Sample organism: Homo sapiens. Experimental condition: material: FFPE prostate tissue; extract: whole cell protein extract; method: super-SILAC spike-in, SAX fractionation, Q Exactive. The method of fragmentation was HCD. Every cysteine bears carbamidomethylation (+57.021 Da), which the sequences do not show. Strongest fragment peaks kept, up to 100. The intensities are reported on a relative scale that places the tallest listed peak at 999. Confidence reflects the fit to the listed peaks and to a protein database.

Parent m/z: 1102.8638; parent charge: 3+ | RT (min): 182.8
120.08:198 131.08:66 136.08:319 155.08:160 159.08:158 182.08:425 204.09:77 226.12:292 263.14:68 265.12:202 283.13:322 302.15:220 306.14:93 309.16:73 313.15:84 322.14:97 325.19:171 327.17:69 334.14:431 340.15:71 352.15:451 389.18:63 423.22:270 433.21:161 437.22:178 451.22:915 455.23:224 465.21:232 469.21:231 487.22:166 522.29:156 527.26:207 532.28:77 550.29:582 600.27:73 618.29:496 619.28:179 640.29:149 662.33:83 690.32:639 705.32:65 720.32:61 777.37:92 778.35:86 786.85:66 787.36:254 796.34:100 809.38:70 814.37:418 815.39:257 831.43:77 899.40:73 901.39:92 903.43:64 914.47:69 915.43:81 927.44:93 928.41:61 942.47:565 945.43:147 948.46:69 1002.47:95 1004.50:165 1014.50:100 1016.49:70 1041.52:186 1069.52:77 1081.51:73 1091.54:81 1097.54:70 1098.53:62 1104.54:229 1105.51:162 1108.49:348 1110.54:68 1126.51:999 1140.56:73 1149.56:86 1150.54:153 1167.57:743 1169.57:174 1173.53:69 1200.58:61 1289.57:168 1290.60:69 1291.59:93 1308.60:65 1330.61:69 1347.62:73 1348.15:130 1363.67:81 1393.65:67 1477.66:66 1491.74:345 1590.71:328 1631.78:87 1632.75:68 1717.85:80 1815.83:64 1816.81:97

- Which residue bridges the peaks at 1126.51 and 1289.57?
  Peak-to-peak difference 163.06; matches tyrosine (Y), residue mass 163.06.

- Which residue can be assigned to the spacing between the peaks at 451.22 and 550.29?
  The residue matching the gap of 99.07 is valine (V), residue mass 99.07.

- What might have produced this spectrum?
  STYVVPTQQYPVQPGAPGFYPGASPTEFGTY [very strong, 99%]

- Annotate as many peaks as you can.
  {"imm F": 120.08, "internal-AS-CO": 131.08, "imm Y": 136.08, "internal-PG": 155.08, "internal-AS": 159.08, "y(1)": 182.08, "internal-QP": 226.12, "internal-YV": 263.14, "y(2)-H2O": 265.12, "y(2)": 283.13, "internal-PGF": 302.15, "internal-FGT": 306.14, "internal-PTQ-H2O": 309.16, "internal-PGAS": 313.15, "y(3)-H2O": 322.14, "internal-PVQ": 325.19, "internal-PTQ": 327.17, "b(3)-H2O": 334.14, "y(3)": 340.15, "b(3)": 352.15, "internal-QYP": 389.18, "a(4)": 423.22, "b(4)-H2O": 433.21, "b(4)": 451.22, "internal-PTQQ": 455.23, "internal-PGFY": 465.21, "y(4)-H2O": 469.21, "y(4)": 487.22, "a(5)": 522.29, "internal-PGAPGF": 527.26, "b(5)-H2O": 532.28, "b(5)": 550.29, "internal-PTQQY": 618.29, "y(7)-H2O": 796.34, "y(7)": 814.37, "y(8)": 901.39, "b(9)": 1004.50, "y(11)-H2O": 1108.49, "y(11)": 1126.51, "b(10)-H2O": 1149.56, "b(10)-NH3": 1150.54, "b(10)": 1167.57, "y(12)": 1289.57, "b(13)": 1491.74, "y(15)": 1590.71, "y(18)": 1815.83, "y(18) M+1": 1816.81}

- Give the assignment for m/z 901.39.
  Peak m/z 901.39 -> y(8): the last 8 residues (SPTEFGTY), charge 1+.

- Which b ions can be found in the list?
  b3, b4, b5, b9, b10 and b13.